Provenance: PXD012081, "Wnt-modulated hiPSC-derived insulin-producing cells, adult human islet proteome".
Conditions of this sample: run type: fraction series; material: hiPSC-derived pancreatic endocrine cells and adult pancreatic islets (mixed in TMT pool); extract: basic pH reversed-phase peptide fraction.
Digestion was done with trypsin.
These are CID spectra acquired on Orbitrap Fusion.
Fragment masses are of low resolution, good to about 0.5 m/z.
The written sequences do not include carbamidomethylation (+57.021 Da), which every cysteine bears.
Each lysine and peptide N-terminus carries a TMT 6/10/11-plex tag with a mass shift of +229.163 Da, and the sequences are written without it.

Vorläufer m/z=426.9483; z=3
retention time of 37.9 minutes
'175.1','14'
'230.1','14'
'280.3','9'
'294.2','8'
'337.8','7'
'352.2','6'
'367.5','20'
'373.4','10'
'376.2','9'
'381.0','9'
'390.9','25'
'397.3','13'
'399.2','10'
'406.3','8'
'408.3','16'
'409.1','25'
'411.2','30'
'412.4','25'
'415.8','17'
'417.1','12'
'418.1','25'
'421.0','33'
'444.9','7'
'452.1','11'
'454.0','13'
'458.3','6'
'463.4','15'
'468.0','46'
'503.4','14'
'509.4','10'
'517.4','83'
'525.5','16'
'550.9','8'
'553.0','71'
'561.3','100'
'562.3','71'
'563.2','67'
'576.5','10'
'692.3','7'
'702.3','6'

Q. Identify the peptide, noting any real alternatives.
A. KSFLVAR - 98%

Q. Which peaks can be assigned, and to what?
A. {"b5^2": 517.4, "b6^2": 553.0, "b4^2": 468.0, "parent-18^3": 421.0, "b3^2": 411.2, "y1": 175.1, "y4^2": 230.1, "y6": 692.3, "y4": 458.3}

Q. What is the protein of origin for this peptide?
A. Tyrosine-protein phosphatase non-receptor type 23 (PTPN23, Q9H3S7), residues 199 to 205.

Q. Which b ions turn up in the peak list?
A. b3, b4, b5 and b6.

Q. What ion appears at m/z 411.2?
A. The peak at m/z 411.2 is assigned to b3^2, which represents the first 3 residues (KSF), charge 2+.